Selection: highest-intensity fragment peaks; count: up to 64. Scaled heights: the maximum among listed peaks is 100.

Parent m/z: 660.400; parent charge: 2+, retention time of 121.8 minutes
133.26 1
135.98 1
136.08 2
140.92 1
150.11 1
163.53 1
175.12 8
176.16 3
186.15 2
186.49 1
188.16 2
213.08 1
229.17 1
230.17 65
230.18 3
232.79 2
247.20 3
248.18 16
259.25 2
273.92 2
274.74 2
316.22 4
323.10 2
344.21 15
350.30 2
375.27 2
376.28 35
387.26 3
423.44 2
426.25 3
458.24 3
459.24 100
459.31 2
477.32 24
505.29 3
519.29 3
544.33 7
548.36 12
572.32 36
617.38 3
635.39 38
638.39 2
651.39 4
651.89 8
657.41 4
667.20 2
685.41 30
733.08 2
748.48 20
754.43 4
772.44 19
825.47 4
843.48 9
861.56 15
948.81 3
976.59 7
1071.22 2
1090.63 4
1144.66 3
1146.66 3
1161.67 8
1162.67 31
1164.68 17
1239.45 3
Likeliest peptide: (tmt)-NDLISATK(tmt)
ID confidence: 0.50
Close rivals: (tmt)-NDLLSATK(tmt), 0.50
The sequence fits with Ile and with Leu.
Measured neutral mass: 1318.785 Da
Assigned peaks (top candidate):
* 459.24 = b2
* 230.17 = tag ion
* 635.39 = y4
* 572.32 = b3
* 376.28 = y1
* 685.41 = b4
* 477.32 = y2
* 748.48 = y5
* 772.44 = b5
* 861.56 = y6
* 344.21 = b1
* 548.36 = y3
* 843.48 = b6
* 651.89 = p-NH3 2+
* 976.59 = y7
* 544.33 = a3
* 651.39 = p-H2O 2+
* 754.43 = b5-H2O
* 657.41 = a4
* 825.47 = b6-H2O
* 316.22 = a1
* 617.38 = y4-H2O
* 459.31 = y2-H2O

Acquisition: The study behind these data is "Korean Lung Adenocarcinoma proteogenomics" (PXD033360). Sampled organism(s): Homo sapiens. The protease here was trypsin. Which instrument and fragmentation? Q Exactive and HCD.